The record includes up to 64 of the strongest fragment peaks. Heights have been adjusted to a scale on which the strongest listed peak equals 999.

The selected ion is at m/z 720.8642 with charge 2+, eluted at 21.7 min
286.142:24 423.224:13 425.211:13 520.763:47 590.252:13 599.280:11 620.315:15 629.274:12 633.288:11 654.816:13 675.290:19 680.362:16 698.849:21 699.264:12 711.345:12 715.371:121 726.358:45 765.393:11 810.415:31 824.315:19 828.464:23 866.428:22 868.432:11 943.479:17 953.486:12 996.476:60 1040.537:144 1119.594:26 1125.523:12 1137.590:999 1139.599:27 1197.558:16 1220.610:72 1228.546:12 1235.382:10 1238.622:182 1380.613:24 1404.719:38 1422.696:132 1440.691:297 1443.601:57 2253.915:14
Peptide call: TTTPPDIPESNLR
Certainty: 99%
Monoisotopic mass: 1439.7256 Da | Bonds covered: 6 of 12 | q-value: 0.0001 | Organism: Periconia digitata
Fragment matches: y10 (1137.590), y11 (1238.622), y9 (1040.537), y6 (715.371), y11-18 (1220.610), y9^2 (520.763), b7 (726.358), y10-18 (1119.594), b3-18 (286.142), y7 (828.464), y8 (943.479), int. PPDI (423.224)

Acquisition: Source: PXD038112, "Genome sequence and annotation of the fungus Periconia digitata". Organism of origin: Periconia digitata. The sample: strain: Y3 (CNCM I-4278); material: mycelium. Proteins were digested with trypsin. Instrument used: timsTOF Pro.